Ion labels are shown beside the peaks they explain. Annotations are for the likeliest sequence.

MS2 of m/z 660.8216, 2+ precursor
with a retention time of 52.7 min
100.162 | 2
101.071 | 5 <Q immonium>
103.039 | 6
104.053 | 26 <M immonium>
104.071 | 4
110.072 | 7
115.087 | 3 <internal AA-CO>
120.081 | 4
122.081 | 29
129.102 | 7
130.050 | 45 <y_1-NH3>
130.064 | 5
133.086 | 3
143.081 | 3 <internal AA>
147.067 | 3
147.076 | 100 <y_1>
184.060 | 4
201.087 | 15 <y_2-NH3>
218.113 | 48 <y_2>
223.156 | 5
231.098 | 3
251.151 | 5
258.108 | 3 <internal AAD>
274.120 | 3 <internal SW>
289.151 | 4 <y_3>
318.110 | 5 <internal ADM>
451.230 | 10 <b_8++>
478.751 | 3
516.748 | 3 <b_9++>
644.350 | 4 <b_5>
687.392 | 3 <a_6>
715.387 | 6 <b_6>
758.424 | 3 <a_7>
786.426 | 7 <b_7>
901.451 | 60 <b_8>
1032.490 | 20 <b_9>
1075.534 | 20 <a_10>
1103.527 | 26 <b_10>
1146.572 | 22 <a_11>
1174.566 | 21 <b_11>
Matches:
- LRSWTAADMAAQ (confidence 0.99)
Chemical formula: C56H89N17O18S
Share of listed intensity explained: 84%
Cleavages seen: 7 of 11
Precursor neutral mass: 1319.629 Da
Order not shown by the fragments: L1-T5

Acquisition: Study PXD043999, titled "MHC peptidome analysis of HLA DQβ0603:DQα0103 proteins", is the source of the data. Source organism: Homo sapiens. HLA class II DQB1*06:03:DQA1*01:03 proteins were purified from two EBV-transformed B cell lines and their bound peptides were identified by LC-MS/MS. The question is which HLA class I derived peptides are presented, in a line strongly reactive to a patient serum versus a weakly reactive one. Experimental condition: material: EBV-transformed B cell line, HLA-DQ peptidome. Sample preparation did not include digestion with a protease. The peptide ions were fragmented by HCD; the mass spectrometer was Q Exactive.